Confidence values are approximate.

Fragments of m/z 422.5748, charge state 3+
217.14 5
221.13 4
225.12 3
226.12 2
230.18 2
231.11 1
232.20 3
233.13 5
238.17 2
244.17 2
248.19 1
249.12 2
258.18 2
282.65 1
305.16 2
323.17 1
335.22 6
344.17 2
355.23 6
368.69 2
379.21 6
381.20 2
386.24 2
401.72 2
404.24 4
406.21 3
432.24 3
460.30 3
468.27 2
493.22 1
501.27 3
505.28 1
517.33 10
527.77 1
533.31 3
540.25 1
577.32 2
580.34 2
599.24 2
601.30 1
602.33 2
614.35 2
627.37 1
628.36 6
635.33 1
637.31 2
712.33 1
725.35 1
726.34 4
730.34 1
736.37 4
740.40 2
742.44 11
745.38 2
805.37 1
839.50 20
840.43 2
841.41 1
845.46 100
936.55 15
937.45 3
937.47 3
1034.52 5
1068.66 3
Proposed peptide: VK(+4)PPPQIS(ph)PSK(+4), probability 0.99
Mods: a SILAC label on K2, phosphorylation on S8 and a SILAC label on K11
Chemical formula: C54H85[2H]8N14O18P
Calculated mass: 1264.7032 Da
Error: -0.5 ppm
Cleavages seen: 4 of 10
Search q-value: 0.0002
Neutral mass: 1264.703 Da
Fragment assignments: b2 232.20, y2 238.17, PPQ internal 323.17, y3 335.22, y4-H3PO4 404.24, y5-H3PO4 517.33, PPPQI internal 533.31, y6-NH3 726.34, y7-H3PO4 742.44, y8-H3PO4 839.50, y9-H3PO4 936.55, y8 937.47, y9 1034.52, y10-H3PO4 1068.66

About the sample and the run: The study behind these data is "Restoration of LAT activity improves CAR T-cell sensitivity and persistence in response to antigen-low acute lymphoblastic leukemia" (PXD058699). Species sampled: Homo sapiens. The study asks why CD22BBz CAR T-cells respond poorly to antigen-low leukemia, using SILAC phosphoproteomics. CD22BBz CAR Jurkat cells were co-incubated for 15 minutes with NALM6 cells expressing wild-type or low CD22. Heavy and light CAR-Jurkat cells were mixed per replicate, with label-flip in two of four replicates. Proteolytic enzyme: trypsin. The spectra were recorded on Q Exactive HF-X. Processing: isotope clusters collapsed and converted to charge 1; other peaks left as measured.